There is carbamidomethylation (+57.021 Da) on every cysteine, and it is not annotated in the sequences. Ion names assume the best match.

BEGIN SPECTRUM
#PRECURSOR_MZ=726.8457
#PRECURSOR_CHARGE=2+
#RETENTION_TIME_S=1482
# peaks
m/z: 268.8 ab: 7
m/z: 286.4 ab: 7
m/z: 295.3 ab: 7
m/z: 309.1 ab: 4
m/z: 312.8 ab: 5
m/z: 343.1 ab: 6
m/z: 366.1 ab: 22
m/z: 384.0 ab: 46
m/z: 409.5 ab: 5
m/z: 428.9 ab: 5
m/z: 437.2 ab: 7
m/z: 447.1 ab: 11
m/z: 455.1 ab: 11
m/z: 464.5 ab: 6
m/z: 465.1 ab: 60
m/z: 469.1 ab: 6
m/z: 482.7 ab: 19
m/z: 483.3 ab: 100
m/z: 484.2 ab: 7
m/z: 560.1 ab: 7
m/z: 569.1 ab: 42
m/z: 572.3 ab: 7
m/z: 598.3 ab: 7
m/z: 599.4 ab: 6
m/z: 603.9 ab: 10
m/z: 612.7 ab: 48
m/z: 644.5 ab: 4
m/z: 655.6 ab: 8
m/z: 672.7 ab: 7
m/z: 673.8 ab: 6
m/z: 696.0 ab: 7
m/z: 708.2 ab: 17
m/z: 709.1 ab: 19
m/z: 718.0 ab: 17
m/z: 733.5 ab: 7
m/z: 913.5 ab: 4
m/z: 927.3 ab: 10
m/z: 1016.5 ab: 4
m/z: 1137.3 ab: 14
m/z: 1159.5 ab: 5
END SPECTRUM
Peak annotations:
- y6+, 709.1
- y8+, 927.3
- y10+, 1137.3
- y10++, 569.1
- y11++, 612.7
- y8-H2O++, 455.1
- y11-H2O++, 603.9
- parent-H2O++, 718.0
Call: DISPLM(+15.99)ANGEAYR (confident)
Modified residues: oxidation on M6; Monoisotopic mass: 1451.6715 Da; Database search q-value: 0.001; Taxon: Trichococcus patagoniensis; Observed mass: 1451.677 Da

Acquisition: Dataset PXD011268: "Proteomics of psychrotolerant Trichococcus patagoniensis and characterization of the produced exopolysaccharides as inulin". Sample from Trichococcus patagoniensis. Sample details: strain: DSM 18806T; material: cells; treatment: growth at 30 °C; extract: French press lysate, in-gel tryptic digest; fraction: gel slice d. Proteins were digested with trypsin. Spectra from LTQ Orbitrap, fragmentation method CID. Fragment masses are of low resolution, good to about 0.5 m/z.